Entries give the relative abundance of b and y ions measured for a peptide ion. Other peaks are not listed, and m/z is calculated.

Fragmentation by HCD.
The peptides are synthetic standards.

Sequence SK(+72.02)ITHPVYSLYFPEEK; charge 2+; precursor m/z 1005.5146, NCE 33
147.113 92 y1
276.155 292 y2
288.155 483 b2
401.239 157 b3
405.198 64 y3
502.251 999 y4
502.287 97 b4
543.285 45 b9 2+
639.346 291 b5
649.319 284 y5
736.399 28 b6
812.383 125 y6
835.467 85 b7
925.467 56 y7
998.531 105 b8
1012.499 69 y8
1085.563 130 b9
1175.562 81 y9
1198.647 163 b10
1274.630 24 y10
1361.710 281 b11
1371.683 444 y11
1508.742 198 y12
1508.778 198 b12
1609.790 42 y13

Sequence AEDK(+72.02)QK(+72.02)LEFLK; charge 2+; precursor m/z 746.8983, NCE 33
147.113 636 y1
201.087 599 b2
260.197 522 y2
316.114 163 b3
407.265 714 y3
422.706 26 b6 2+
489.287 25 y7 2+
516.230 186 b4
536.308 670 y4
589.345 129 y8 2+
644.289 60 b5
649.392 735 y5
844.405 152 b6
849.508 999 y6
957.489 33 b7
977.567 724 y7
1086.531 46 b8
1177.683 269 y8
1233.600 50 b9
1292.710 611 y9
1421.752 27 y10

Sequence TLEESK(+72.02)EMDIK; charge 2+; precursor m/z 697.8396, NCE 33
147.113 741 y1
215.139 932 b2
260.197 558 y2
344.182 126 b3
375.224 219 y3
506.264 368 y4
635.307 307 y5
835.423 149 y6
922.455 636 y7
1051.498 631 y8
1180.540 999 y9

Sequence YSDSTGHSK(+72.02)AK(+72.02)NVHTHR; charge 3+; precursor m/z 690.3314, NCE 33
175.119 599 y1
413.226 269 y3
550.284 999 y4
729.882 383 y11 2+
758.392 308 y12 2+
763.396 328 y6
808.916 446 y13 2+
852.432 574 y14 2+
909.946 511 y15 2+
953.462 872 y16 2+
1321.697 444 y10

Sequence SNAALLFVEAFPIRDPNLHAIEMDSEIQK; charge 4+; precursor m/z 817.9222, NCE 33
147.113 225 y1
202.082 751 b2
273.119 666 b3
275.171 137 y2
344.156 217 b4
388.255 79 y3
457.241 135 b5
517.298 31 y4
570.325 36 b6
582.284 26 y10 2+
604.330 127 y5
650.814 141 y11 2+
707.356 42 y12 2+
719.357 56 y6
775.395 46 y20 3+
812.904 203 y14 2+
818.409 999 y21 3+
850.398 97 y7
900.455 119 y23 3+
928.489 65 b17 2+
938.149 54 y24 3+
979.440 189 y8
999.523 51 y26 3+
1053.536 185 y18 2+
1092.524 254 y9
1127.070 92 y19 2+
1162.589 151 y20 2+
1163.561 954 y10
1227.110 133 y21 2+
1276.644 179 y22 2+
1300.620 77 y11
1350.178 59 y23 2+
1373.746 57 b13
1376.692 33 b25 2+
1624.800 55 y14

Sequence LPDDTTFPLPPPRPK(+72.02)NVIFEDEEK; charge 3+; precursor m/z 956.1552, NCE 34
147.113 206 y1
203.103 52 y3 2+
211.144 200 b2
276.155 122 y2
326.171 58 b3
405.198 99 y3
441.198 118 b4
520.225 139 y4
542.246 45 b5
649.268 141 y5
796.336 156 y6
885.457 164 y14 2+
909.420 54 y7
933.983 999 y15 2+
990.525 109 y16 2+
1039.052 517 y17 2+
1112.586 157 y18 2+
1163.110 115 y19 2+
1769.907 70 y14
1866.960 106 y15

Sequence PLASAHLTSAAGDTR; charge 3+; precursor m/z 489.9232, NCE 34
175.119 201 y1
211.144 136 b2
276.167 999 y2
282.181 46 b3
289.158 292 b6 2+
345.700 36 b7 2+
369.213 31 b4
391.194 30 y3
396.224 28 b8 2+
439.740 16 b9 2+
440.250 76 b5
448.215 68 y4
514.760 78 y10 2+
519.252 149 y5
539.288 11 b12 2+
550.278 19 y11 2+
577.309 168 b6
590.289 142 y6
593.794 29 y12 2+
629.313 73 y13 2+
677.321 336 y7
685.855 74 y14 2+
690.393 10 b7
778.369 645 y8
791.441 15 b8
878.473 10 b9
891.453 319 y9
1028.512 53 y10
1099.549 11 y11

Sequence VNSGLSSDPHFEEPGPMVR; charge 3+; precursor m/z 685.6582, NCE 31
175.119 321 y1
203.118 4 y3 2+
214.119 422 b2
274.187 14 y2
301.151 124 b3
328.681 49 y6 2+
358.172 72 b4
393.202 22 y7 2+
471.256 19 b5
502.281 21 y4
558.288 24 b6
559.302 38 y5
599.787 452 y10 2+
648.314 999 y11 2+
656.355 457 y6
705.827 39 y12 2+
749.343 62 y13 2+
785.397 213 y7
792.859 341 y14 2+
849.401 105 y15 2+
877.912 222 y16 2+
914.440 183 y8
921.428 332 y17 2+
978.449 151 y18 2+
1061.508 409 y9
1295.620 171 y11
1410.647 12 y12
1497.679 10 y13
1553.687 7 b15
1584.711 1 y14